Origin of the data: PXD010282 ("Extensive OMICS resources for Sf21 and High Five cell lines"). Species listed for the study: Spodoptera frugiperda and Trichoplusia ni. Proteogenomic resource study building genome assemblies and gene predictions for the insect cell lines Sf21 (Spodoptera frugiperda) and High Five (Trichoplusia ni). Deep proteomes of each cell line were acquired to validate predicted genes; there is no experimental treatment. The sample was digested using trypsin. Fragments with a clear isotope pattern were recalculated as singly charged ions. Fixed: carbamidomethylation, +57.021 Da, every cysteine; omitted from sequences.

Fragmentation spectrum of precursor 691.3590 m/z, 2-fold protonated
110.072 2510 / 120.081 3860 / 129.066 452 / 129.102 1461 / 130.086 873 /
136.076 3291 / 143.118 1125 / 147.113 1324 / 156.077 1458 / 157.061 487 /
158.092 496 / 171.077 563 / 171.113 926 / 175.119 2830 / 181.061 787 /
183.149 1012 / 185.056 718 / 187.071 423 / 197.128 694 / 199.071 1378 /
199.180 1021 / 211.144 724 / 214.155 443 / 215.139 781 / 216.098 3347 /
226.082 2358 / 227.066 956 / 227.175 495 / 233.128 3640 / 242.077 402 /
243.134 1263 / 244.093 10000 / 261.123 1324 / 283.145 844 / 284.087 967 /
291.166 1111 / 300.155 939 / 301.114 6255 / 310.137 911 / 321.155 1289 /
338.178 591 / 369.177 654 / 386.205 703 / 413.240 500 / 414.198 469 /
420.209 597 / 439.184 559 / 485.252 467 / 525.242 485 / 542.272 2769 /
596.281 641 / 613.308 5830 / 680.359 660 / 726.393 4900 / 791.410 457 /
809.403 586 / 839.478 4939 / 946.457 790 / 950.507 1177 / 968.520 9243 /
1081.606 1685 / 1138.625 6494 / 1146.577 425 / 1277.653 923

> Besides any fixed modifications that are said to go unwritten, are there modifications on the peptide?
No modifications to list.

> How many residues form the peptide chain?
12 residues in total.

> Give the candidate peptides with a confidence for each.
NEGIELIAGFYR
Confidence: 99%

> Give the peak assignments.
- 120.081: imm. F
- 129.066: internal AG
- 136.076: imm. Y
- 143.118: internal GI-CO
- 158.092: y1-NH3
- 171.113: internal GI
- 175.119: y1
- 187.071: internal EG
- 199.180: internal LI-CO
- 215.139: internal IE-CO
- 216.098: a2
- 226.082: b2-H2O
- 227.066: b2-NH3
- 227.175: internal LI
- 243.134: internal IE
- 244.093: b2
- 284.087: b3-NH3
- 300.155: internal EGI
- 301.114: b3
- 321.155: y2-NH3
- 338.178: y2
- 386.205: a4
- 413.240: internal GIEL
- 414.198: b4
- 485.252: y3
- 525.242: y4-NH3
- 542.272: y4
- 596.281: y5-NH3
- 613.308: y5
- 726.393: y6
- 839.478: y7
- 950.507: y8-H2O
- 968.520: y8
- 1081.606: y9
- 1138.625: y10